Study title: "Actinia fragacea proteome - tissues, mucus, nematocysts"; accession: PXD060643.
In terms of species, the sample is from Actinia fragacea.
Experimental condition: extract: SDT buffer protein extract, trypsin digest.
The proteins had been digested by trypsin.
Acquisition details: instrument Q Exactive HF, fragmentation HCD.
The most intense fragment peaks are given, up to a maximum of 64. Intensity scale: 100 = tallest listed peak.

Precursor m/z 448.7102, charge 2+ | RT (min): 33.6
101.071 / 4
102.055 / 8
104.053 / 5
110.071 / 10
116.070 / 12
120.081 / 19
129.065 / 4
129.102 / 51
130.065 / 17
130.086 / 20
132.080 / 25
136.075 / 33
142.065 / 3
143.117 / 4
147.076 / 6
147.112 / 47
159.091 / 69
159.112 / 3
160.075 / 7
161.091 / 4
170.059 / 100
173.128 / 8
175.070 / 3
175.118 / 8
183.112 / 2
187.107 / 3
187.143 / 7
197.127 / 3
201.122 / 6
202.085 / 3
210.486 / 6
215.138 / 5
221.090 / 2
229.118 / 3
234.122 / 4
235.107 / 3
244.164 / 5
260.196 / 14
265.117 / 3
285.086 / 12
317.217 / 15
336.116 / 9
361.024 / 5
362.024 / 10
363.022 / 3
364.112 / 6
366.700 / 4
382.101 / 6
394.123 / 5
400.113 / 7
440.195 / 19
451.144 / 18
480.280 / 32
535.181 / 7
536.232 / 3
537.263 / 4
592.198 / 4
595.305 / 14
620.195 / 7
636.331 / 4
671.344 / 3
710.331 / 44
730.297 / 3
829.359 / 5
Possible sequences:
#1 WDDYGIK, probability 99%
Mods: none
Error: -1.9 ppm
Explained intensity: 49%
Backbone bonds with an ion: 6 of 6
Source protein: Marginal zone B- and B1-cell-specific protein-like (LOC116292285, A0A6P8HKK5)
Precursor neutral mass: 895.406 Da
Residues whose order the peaks leave open: none
Labelled peaks: 129.102 y(1)-H2O, 130.086 y(1)-NH3, 136.075 Imm-Y, 147.112 y(1), 159.091 Imm-W, 260.196 y(2), 317.217 y(3), 336.116 internal DYG, 394.123 internal DDY, 440.195 precursor-NH3++, 451.144 internal DDYG, 480.280 y(4), 595.305 y(5), 710.331 y(6)